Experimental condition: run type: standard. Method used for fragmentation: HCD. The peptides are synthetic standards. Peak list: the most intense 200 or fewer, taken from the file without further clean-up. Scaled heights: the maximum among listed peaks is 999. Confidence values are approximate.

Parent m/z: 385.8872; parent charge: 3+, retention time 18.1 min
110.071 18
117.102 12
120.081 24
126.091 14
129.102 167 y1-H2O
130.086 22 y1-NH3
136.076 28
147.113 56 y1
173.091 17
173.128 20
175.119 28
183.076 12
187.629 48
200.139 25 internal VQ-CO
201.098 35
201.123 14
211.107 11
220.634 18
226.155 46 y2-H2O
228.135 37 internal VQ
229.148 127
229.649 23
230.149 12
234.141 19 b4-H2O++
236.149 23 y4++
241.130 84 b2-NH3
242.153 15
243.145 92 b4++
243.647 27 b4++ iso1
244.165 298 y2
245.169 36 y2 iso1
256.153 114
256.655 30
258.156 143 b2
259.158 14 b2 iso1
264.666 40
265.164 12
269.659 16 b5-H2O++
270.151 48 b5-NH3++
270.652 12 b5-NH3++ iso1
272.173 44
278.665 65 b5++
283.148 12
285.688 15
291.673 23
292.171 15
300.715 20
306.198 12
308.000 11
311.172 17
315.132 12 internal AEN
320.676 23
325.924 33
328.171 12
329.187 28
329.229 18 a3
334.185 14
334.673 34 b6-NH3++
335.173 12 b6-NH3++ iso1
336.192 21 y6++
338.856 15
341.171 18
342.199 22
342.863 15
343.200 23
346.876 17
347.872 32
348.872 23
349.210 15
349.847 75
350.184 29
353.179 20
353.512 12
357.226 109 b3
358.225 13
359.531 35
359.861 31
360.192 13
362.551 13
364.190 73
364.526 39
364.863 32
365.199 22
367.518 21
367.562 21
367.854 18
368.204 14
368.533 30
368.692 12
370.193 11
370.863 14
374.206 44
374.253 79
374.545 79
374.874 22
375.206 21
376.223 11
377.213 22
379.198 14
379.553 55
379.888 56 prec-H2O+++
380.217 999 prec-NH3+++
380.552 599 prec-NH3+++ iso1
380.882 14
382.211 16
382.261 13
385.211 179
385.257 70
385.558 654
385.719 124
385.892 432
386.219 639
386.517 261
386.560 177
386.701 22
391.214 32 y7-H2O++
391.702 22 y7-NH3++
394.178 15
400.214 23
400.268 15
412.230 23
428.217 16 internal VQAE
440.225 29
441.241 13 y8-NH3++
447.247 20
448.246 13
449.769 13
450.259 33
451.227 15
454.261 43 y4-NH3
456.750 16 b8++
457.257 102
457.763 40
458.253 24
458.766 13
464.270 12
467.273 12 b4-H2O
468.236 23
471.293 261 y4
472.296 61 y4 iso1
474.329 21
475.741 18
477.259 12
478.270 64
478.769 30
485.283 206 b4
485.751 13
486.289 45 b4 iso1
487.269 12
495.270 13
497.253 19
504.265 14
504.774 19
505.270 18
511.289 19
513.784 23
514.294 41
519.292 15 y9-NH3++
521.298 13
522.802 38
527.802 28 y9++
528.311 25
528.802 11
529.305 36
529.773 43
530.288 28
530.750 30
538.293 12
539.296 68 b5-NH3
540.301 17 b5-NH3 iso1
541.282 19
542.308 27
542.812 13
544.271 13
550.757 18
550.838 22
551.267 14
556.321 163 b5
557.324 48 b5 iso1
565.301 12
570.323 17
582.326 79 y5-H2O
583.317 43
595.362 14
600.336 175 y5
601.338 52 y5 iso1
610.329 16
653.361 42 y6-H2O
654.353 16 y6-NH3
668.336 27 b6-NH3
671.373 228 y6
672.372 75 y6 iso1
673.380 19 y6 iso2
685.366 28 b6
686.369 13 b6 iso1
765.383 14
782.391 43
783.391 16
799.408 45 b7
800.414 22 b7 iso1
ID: TRVQAENLPK (99%)
Mods: none
Mass error: -0.9 ppm
Explained intensity: 46%
Bond coverage: 9 of 9
Neutral mass: 1154.640 Da